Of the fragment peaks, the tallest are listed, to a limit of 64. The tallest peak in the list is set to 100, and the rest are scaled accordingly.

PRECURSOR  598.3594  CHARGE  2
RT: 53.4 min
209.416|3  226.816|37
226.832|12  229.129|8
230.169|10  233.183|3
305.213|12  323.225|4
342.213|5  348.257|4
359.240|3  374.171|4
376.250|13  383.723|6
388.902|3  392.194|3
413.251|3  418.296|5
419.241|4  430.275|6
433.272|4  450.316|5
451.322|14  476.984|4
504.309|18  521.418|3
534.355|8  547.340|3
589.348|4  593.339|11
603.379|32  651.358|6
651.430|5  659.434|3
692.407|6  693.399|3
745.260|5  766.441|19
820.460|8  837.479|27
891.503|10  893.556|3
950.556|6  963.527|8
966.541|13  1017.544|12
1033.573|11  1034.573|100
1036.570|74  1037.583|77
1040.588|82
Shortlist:
- (+304.21)-AQVYALAR [very strong]
Mods: a TMTpro tag on the N-terminus
Elemental formula: C48[13C]7H91N13[15N]2O14
Share of listed intensity explained: 25%
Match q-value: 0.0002
From protein: Glutamine-dependent NAD(+) synthetase (nadE, Q6MGT5)
Organism: Bdellovibrio bacteriovorus
Precursor neutral mass: 1194.704 Da
Residues whose order the peaks leave open: A7-R8
Assignments:
229.129 y2-NH3
305.213 whole tag
342.213 y3-NH3
348.257 a1
359.240 y3
376.250 b1
413.251 y4-NH3
430.275 y4
504.309 b2
589.348 precursor-H2O²⁺
593.339 y5
603.379 b3
692.407 y6
766.441 b4
820.460 y7
837.479 b5
950.556 b6

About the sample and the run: The sample was prepared from Bdellovibrio bacteriovorus HD100. Sample details: strain: HD100 and K-12 MG1655; material: cell pellet; genotype: wild type; medium: Ca/HEPES buffer. Proteolysis: trypsin. Analysis was carried out on Orbitrap Fusion Lumos.